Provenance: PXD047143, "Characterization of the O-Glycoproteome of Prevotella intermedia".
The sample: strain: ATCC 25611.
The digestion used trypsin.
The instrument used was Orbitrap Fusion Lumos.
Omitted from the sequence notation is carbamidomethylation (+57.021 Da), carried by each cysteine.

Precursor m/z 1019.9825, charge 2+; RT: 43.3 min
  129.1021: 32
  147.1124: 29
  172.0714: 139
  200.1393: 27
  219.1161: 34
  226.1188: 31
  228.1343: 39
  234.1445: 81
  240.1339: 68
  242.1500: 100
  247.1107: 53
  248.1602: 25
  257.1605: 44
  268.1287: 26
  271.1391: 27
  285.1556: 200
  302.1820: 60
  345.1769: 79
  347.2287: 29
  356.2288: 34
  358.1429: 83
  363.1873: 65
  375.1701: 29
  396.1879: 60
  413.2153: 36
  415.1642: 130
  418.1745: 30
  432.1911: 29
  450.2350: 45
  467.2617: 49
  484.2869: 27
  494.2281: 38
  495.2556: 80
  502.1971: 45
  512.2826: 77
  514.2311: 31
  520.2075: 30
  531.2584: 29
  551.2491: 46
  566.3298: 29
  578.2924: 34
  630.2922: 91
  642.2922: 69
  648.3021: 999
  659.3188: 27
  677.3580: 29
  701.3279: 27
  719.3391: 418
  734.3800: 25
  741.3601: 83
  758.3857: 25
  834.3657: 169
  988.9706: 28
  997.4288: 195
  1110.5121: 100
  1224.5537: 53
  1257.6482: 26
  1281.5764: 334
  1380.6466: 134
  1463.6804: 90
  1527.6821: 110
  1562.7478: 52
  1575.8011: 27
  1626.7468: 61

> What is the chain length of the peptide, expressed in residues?
Its length is 19 residues.

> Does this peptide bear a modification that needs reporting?
Yes. Modification entry: oxidation on M6.

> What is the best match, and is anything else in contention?
GNLQVM(+15.99)VGNLYDAPGMESK (0.99)

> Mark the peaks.
129.10 → y1-18
147.11 → y1
172.07 → b2
200.14 → internal NL-28
219.12 → internal VM(+15.99)-28
226.12 → internal APG
228.13 → internal NL
234.14 → y2
242.15 → internal LQ
247.11 → internal VM(+15.99)
257.16 → a3
268.13 → b3-17
271.14 → internal VGN
285.16 → b3
345.18 → y3-18
363.19 → y3
375.17 → internal QVM(+15.99)
396.19 → b4-17
413.22 → b4
415.16 → internal PGME
418.17 → internal M(+15.99)VGN
484.29 → a5
494.23 → y4
495.26 → b5-17
502.20 → internal PGMES
512.28 → b5
551.25 → y5
630.29 → y6-18
642.29 → b6-17
648.30 → y6
659.32 → b6
701.33 → y7-18
719.34 → y7
741.36 → b7-17
758.39 → b7
834.37 → y8
997.43 → y9
1110.51 → y10
1224.55 → y11
1281.58 → y12
1380.65 → y13
1463.68 → y14-64
1527.68 → y14
1562.75 → y15-64
1626.75 → y15

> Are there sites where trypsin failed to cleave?
No missed cleavages.

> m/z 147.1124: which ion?
m/z: 147.1124 | Ion: y1 | Description: the last residue (K), charge 1+

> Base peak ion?
Assignment for m/z 648.3021: y6, i.e. the last 6 residues (PGMESK), charge 1+.

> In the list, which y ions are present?
y1, y2, y3, y4, y5, y6, y7, y8, y9, y10, y11, y12, y13, y14 and y15.